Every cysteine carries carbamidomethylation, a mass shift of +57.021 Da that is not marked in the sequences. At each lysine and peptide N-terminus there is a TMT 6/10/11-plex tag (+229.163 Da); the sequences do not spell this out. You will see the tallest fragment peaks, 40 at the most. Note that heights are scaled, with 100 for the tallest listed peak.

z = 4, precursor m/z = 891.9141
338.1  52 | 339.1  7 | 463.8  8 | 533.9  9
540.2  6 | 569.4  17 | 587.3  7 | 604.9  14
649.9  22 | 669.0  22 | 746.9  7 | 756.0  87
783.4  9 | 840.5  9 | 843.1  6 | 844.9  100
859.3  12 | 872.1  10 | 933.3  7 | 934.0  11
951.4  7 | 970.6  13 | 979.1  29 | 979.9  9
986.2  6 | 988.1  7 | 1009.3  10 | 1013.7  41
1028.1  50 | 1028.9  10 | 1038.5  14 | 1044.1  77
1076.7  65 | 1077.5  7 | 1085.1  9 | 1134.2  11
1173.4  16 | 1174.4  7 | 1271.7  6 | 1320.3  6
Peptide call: KPLPTAAAQCS(+79.97)FEDPDSAVDDRDSDYR, probability 98%
Modified residues: phosphorylation on S11 | Formula: C142[13C]8H233N38[15N]2O56PS | Mass error: -0.2 ppm | Bonds covered: 13 of 26 | Protein match: Protein unc-13 homolog B (UNC13B, O14795) | Residues: 166-192 | Taxon: Homo sapiens | Order not shown by the fragments: P2-A6, C10-S11, F12-E13, P15-D16, S17-D20, D21-D23, Y26-R27
Peak labels: 338.1 is y2; 463.8 is y7++; 533.9 is b6++; 540.2 is y4; 569.4 is b7++; 587.3 is b1; 604.9 is b8++; 649.9 is y11++; 669.0 is b9++; 746.9 is y13-H2O++; 756.0 is y13++; 783.4 is b11-H3PO4++; 951.4 is y16++; 970.6 is b13++; 979.1 is b14-H3PO4++; 986.2 is y17-H3PO4++; 1009.3 is b23+++; 1028.1 is b14++; 1038.5 is b24+++; 1044.1 is b25-H3PO4+++; 1076.7 is b15++ or b25+++; 1085.1 is b16-H3PO4++; 1134.2 is b16++; 1320.3 is b20++

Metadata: Source organism: Homo sapiens. Recorded for this sample: material: liver biopsy; clinical group: chronic hepatitis C virus infection; treatment: before and after direct-acting antiviral therapy mixed in TMT plex. Mass spectrometer used: Orbitrap Fusion. Expect fragment mass errors of up to 0.5 m/z.